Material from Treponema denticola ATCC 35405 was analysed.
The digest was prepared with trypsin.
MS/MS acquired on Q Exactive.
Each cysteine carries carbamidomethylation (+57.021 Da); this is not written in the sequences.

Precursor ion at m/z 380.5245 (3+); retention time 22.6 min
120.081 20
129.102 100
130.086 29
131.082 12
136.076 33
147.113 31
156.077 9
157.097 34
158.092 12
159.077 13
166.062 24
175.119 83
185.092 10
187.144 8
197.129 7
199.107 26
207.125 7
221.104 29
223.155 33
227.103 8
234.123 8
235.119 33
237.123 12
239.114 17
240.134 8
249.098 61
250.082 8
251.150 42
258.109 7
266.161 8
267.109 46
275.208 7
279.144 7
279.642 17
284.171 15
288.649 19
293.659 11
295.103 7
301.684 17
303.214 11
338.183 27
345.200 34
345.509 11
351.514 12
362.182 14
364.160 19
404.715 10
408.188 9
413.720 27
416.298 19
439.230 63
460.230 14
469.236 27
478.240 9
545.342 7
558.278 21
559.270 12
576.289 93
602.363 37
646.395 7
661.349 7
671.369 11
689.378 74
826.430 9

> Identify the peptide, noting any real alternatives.
SPEHLHTYR, probability 99%

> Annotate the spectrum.
y1 175.12, y2 338.18, y3 439.23, y4 576.29, y4 2+ 288.65, y5 689.38, y6 826.43, y6 2+ 413.72, y7 2+ 478.24, y8 3+ 351.51, b2 185.09, y1-NH3 158.09, y4-H2O 558.28, y4-H2O 2+ 279.64, y5-H2O 671.37, y6-H2O 2+ 404.72, y7-H2O 2+ 469.24, a2 157.10, internal PE-CO 199.11, internal HT-H2O 221.10, internal HL-CO 223.16, internal PE 227.10, internal HT 239.11, internal EH-H2O 249.10, internal HL 251.15, internal EH 267.11, internal PEH 364.16, Y immonium 136.08